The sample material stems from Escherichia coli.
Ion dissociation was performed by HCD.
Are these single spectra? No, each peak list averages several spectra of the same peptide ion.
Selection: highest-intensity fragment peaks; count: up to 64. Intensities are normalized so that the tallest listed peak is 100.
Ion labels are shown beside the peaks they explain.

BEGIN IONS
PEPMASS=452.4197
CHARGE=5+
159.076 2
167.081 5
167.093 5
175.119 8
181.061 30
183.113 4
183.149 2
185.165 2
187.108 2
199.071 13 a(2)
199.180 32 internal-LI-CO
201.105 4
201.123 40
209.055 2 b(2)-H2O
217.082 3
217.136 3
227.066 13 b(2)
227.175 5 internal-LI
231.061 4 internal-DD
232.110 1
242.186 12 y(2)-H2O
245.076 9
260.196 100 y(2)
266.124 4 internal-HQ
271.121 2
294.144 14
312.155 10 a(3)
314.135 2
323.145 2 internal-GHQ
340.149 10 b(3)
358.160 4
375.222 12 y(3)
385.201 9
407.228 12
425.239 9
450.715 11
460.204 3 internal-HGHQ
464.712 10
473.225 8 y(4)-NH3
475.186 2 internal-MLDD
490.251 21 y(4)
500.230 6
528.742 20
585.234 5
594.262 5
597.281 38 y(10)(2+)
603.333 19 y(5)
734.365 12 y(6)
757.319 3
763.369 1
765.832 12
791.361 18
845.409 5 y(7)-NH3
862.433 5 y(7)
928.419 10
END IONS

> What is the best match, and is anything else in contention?
E[Glu->pyro-Glu]DLIPM[Oxidation]RPDHGHQMLDDLK (very strong)

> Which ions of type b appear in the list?
b2 and b3.

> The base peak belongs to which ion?
That peak, m/z 260.196, is y(2): the last 2 residues (LK), charge 1+.